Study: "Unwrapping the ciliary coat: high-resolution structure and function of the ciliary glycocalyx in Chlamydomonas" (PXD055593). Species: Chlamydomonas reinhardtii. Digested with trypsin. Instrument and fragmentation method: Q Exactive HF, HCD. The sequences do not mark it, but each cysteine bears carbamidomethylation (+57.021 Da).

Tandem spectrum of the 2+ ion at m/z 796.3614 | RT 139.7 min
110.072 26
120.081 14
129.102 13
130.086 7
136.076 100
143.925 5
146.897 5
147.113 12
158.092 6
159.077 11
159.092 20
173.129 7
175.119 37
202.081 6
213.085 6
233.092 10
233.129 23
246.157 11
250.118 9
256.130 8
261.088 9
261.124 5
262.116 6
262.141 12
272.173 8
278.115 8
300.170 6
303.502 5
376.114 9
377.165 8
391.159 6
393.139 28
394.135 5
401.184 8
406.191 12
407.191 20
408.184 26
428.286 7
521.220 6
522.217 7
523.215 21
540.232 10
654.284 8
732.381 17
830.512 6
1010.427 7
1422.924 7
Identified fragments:
147.113: y1 +K
262.141: y2 +D
377.165: y3 +D
540.232: y4 +Y
654.284: y5 +N
278.115: b2 +YN
393.139: b3 +D
129.102: y1-18
130.086: y1-17
522.217: y4-18
261.088: b2-17
376.114: b3-17
250.118: a2
300.170: internal WL
401.184: internal DVW
120.081: F immonium
136.076: Y immonium
159.092: W immonium
Call: YNDVWLFNYDDK
Certainty: almost certain
Modified residues: none | Error: +5.8 ppm | Bond coverage: 7 of 11 | Measured neutral mass: 1590.708 Da